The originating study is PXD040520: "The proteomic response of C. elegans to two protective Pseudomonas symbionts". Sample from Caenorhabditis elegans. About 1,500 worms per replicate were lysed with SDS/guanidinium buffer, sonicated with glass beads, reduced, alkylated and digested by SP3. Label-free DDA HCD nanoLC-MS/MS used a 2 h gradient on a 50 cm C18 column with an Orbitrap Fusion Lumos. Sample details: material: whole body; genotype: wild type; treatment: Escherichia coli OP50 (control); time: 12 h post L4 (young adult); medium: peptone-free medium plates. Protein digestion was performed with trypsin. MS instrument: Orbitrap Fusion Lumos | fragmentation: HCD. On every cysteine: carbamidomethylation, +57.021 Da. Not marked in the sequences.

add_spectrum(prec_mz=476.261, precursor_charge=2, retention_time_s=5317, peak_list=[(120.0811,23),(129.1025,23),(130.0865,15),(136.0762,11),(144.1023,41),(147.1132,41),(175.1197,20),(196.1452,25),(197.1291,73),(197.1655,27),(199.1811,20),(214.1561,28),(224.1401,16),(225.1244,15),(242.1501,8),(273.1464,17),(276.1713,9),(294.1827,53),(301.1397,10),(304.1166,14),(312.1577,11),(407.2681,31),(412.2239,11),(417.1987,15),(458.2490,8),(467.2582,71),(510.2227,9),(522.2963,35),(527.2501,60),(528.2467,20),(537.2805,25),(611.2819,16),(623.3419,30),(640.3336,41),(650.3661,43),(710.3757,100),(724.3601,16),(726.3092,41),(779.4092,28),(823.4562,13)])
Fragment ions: y6 at 710.38, p-H2O++ at 467.26, b5-H2O at 527.25, y2 at 294.18, y1 at 147.11, b6-H2O at 640.33, y4 at 522.30, y3 at 407.27, y5 at 623.34, a2 at 214.16, y1-H2O at 129.10, imm. F at 120.08, b2-H2O at 224.14, b2-NH3 at 225.12, internal LSTD at 417.20, y1-NH3 at 130.09, internal STD at 304.12, y7 at 823.46, b3-NH3 at 312.16, y2-H2O at 276.17, b2 at 242.15
Suggested sequence: QLSTDLFK
ID confidence: 0.99
Mods: none
Molecular formula: C43H70N10O14
Calculated monoisotopic mass: 950.5073 Da
Bonds covered: 7 of 7
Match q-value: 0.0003
From protein: Myosin-3 (myo-3, P12844)
Species: Caenorhabditis elegans
Measured neutral mass: 950.507 Da
Order not fixed by the main ion series: none